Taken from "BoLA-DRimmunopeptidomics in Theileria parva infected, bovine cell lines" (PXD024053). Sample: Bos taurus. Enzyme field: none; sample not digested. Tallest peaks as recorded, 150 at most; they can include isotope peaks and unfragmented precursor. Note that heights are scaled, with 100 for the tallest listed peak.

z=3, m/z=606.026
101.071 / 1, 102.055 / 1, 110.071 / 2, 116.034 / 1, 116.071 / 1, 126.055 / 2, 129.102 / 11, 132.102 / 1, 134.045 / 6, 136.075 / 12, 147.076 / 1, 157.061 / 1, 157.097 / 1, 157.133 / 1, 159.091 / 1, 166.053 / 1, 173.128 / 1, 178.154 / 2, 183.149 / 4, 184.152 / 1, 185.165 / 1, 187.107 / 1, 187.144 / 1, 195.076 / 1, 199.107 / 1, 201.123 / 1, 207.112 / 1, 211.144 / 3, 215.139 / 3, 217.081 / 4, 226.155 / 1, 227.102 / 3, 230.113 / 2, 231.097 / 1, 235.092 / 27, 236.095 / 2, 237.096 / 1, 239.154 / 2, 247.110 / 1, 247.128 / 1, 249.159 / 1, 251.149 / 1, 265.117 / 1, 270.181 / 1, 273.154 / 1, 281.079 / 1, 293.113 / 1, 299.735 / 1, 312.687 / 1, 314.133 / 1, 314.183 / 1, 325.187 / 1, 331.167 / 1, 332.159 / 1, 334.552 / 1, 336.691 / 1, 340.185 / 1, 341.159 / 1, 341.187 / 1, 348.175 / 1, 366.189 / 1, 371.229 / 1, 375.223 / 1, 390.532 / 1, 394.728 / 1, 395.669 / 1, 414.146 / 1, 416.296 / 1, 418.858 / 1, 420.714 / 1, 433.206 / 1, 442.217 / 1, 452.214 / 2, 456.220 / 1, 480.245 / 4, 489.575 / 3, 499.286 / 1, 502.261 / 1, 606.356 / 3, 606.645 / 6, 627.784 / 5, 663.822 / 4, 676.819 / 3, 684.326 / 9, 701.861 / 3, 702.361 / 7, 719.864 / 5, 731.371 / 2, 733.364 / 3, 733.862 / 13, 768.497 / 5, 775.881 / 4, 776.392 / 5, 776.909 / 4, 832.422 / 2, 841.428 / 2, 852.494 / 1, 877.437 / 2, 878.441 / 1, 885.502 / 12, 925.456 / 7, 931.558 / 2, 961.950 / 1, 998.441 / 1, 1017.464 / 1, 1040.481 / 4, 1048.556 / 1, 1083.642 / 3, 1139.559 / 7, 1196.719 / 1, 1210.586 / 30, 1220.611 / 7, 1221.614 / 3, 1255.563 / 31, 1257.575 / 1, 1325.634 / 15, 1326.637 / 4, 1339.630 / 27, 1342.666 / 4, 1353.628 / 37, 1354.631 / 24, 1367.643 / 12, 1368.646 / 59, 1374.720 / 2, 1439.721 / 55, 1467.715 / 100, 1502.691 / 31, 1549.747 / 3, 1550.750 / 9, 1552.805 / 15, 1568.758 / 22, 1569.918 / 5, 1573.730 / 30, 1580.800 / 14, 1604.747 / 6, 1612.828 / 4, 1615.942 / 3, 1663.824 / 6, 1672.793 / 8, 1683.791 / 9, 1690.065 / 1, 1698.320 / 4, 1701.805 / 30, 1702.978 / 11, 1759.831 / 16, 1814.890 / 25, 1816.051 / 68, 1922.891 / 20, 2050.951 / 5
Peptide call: LSGKGLVIYPKIGDKLD
Conf.: 90%
Formula: C84H142N20O24 | Theoretical neutral mass: 1815.0506 Da | Matched intensity: 12% | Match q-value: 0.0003 | Protein: Ephrin-B1 (EFNB1, A0A3Q1MMC0) | Location: 45-61 | Taxon: Bos taurus | Neutral mass: 1815.056 Da | Residues whose order the peaks leave open: G3-I8, K11-D14
What each peak is: 1816.051 -> prec+, 885.502 -> y8+, 136.075 -> immonium Y, 1702.978 -> y16+, 134.045 -> y1+, 768.497 -> b8+, 1615.942 -> y15+, 931.558 -> b9+, 201.123 -> b2+, 173.128 -> a2+, 247.128 -> y2+, 1048.556 -> y9+, 116.034 -> y1-H2O+, 394.728 -> y7++, 375.223 -> y3+